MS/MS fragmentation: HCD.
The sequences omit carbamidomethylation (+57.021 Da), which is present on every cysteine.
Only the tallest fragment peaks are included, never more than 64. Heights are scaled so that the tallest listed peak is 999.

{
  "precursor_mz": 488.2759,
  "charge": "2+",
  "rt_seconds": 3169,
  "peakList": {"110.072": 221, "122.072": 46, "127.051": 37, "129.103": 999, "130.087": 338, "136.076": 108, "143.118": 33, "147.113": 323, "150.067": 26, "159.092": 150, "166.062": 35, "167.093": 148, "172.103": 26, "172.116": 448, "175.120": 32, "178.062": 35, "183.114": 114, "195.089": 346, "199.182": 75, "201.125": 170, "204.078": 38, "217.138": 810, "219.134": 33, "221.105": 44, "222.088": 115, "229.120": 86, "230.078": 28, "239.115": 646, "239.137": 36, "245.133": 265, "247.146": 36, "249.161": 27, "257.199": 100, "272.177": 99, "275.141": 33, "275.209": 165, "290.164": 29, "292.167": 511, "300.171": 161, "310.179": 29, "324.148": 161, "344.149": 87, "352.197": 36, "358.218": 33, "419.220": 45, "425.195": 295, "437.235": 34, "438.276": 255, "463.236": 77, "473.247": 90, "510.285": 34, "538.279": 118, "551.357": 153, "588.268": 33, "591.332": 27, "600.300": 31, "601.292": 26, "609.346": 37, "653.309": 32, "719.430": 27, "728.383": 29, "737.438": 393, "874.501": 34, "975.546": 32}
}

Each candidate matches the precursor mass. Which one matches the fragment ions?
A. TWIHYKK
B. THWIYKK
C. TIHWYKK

It's B: THWIYKK. Matched fragment ions of the b and y series: 5 for A, 9 for B and 6 for C.

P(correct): 0.99
Annotated peaks: 147.113 = y(1), 275.209 = y(2), 438.276 = y(3), 551.357 = y(4), 737.438 = y(5), 874.501 = y(6), 239.115 = b(2), 425.195 = b(3), 538.279 = b(4), 129.103 = y(1)-H2O, 130.087 = y(1)-NH3, 257.199 = y(2)-H2O, 221.105 = b(2)-H2O, 510.285 = a(4), 975.546 = parent, 437.235 = internal-HWI, 463.236 = internal-WIY, 591.332 = internal-WIYK, 600.300 = internal-HWIY, 110.072 = immonium H, 136.076 = immonium Y, 159.092 = immonium W